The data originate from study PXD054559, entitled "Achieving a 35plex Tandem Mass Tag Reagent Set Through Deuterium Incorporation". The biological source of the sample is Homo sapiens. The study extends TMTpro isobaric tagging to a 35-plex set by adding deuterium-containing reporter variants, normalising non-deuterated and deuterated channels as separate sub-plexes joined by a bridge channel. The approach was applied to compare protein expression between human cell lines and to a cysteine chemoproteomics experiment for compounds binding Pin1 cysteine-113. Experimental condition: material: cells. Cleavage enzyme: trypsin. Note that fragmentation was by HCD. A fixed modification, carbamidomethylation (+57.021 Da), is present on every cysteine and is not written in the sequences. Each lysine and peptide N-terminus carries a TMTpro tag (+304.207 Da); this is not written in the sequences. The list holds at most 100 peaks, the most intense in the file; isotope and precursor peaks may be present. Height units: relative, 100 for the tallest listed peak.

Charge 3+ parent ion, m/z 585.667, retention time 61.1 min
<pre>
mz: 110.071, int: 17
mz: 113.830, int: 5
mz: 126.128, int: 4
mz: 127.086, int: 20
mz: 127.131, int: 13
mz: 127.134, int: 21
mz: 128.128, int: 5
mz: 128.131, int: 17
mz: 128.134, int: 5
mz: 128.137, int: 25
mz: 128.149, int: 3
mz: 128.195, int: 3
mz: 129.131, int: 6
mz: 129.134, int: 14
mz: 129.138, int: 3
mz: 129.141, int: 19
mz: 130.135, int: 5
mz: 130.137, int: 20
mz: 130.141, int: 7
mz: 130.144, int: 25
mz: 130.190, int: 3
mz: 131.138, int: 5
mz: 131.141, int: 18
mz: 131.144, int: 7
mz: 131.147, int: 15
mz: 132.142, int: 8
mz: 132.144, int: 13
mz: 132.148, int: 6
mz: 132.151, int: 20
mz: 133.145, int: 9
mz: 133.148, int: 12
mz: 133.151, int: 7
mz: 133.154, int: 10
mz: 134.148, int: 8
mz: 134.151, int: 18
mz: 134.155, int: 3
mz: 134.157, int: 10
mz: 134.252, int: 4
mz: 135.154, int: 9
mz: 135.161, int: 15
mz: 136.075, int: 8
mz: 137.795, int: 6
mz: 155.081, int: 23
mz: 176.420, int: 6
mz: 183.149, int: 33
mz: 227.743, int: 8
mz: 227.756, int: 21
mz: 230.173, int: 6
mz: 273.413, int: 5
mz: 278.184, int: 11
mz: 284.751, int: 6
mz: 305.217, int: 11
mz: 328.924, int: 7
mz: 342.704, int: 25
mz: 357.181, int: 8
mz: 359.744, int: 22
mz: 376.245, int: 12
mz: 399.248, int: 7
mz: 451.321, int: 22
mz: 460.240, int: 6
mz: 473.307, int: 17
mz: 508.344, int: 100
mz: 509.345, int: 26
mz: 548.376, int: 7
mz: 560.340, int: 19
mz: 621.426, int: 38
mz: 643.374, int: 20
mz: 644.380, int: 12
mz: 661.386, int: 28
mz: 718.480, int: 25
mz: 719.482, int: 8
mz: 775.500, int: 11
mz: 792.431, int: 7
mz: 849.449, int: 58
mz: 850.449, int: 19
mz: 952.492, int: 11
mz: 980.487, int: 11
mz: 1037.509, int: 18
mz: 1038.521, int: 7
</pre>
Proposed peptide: PASTMGMGPLGK
Certainty: near certain
Modified residues: only the fixed ones
Elemental formula: C64[13C]14H133N15[15N]4O21S2
Calculated mass: 1753.9716 Da
Bonds covered: 10 of 11
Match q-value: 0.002
Protein's organism: Homo sapiens
Precursor neutral mass: 1753.979 Da
Stretches of unproven order: P1-A2
Fragment matches: 451.32 y1, 508.34 y2, 621.43 y3, 718.48 y4, 359.74 y4++, 775.50 y5, 473.31 b2, 560.34 b3, 661.39 b4, 792.43 b5, 849.45 b6, 980.49 b7, 1037.51 b8, 643.37 b4-H2O, 952.49 a7, 127.09 int. GP-CO, 155.08 int. GP, 305.22 tag ion, 126.13 tag reporter, 127.13 tag reporter, 127.13 tag reporter, 128.13 tag reporter, 128.13 tag reporter, 128.13 tag reporter, 128.14 tag reporter, 129.13 tag reporter, 129.13 tag reporter, 129.14 tag reporter, 129.14 tag reporter, 130.14 tag reporter, 130.14 tag reporter, 130.14 tag reporter, 130.14 tag reporter, 131.14 tag reporter, 131.14 tag reporter, 131.14 tag reporter, 131.15 tag reporter, 132.14 tag reporter, 132.14 tag reporter, 132.15 tag reporter, 132.15 tag reporter, 133.15 tag reporter, 133.15 tag reporter, 133.15 tag reporter, 133.15 tag reporter, 134.15 tag reporter, 134.15 tag reporter, 134.16 tag reporter, 134.16 tag reporter, 135.15 tag reporter, 135.16 tag reporter, 509.35 y2 isotope, 644.38 b4-H2O isotope, 719.48 y4 isotope, 850.45 b6 isotope, 1038.52 b8 isotope